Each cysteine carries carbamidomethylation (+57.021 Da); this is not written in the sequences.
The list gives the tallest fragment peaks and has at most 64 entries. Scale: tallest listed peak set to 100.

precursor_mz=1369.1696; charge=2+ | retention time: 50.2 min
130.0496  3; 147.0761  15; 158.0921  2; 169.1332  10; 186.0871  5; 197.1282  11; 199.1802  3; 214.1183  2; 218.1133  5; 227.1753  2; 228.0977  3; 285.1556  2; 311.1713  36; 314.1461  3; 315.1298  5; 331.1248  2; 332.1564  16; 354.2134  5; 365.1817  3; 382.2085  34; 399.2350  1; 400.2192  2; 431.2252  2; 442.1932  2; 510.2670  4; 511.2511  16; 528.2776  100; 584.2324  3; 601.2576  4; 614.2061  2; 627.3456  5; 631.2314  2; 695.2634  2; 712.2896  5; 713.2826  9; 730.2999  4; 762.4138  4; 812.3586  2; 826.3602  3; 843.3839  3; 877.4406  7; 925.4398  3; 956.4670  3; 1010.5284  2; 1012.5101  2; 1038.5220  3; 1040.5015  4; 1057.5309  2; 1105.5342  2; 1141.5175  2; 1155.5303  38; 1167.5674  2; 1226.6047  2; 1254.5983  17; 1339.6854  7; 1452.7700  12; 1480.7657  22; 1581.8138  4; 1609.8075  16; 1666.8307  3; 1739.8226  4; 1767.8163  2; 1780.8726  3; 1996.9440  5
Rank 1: IITDYRDYDVLIEGNTDNVPVNAQ (99%)
Mass error: +0.1 ppm; Explained intensity: 83%; Cleavages seen: 17 of 23; Residues the ladder does not order: T3-R6, T16-D17
Annotation:
y1: 147.0761
y2: 218.1133
y3: 332.1564
y4: 431.2252
y5: 528.2776
y6: 627.3456
b2: 227.1753
b6: 762.4138
b7: 877.4406
b8: 1040.5015
b9: 1155.5303
b10: 1254.5983
b12: 1480.7657
b13: 1609.8075
b14: 1666.8307
b15: 1780.8726
b17: 1996.9440
b19²⁺: 1105.5342
y1-NH3: 130.0496
y3-H2O: 314.1461
y3-NH3: 315.1298
y5-NH3: 511.2511
a2: 199.1802
a8: 1012.5101
a10: 1226.6047
a12: 1452.7700
a13: 1581.8138
int(NA-CO): 158.0921
int(VP-CO): 169.1332
int(NA): 186.0871
int(VP): 197.1282
int(NV): 214.1183
int(VNA): 285.1556
int(NVP): 311.1713
int(NTD): 331.1248
int(PVNA): 382.2085

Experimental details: Taxonomy: Prevotella intermedia ATCC 25611 = DSM 20706. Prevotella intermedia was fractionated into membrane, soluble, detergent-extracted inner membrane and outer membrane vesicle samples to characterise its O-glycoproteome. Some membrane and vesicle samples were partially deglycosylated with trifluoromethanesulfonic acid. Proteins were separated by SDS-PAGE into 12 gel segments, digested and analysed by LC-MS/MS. The sample: strain: ATCC 25611. Digestion was done with trypsin. Note that the instrument was Orbitrap Fusion Lumos.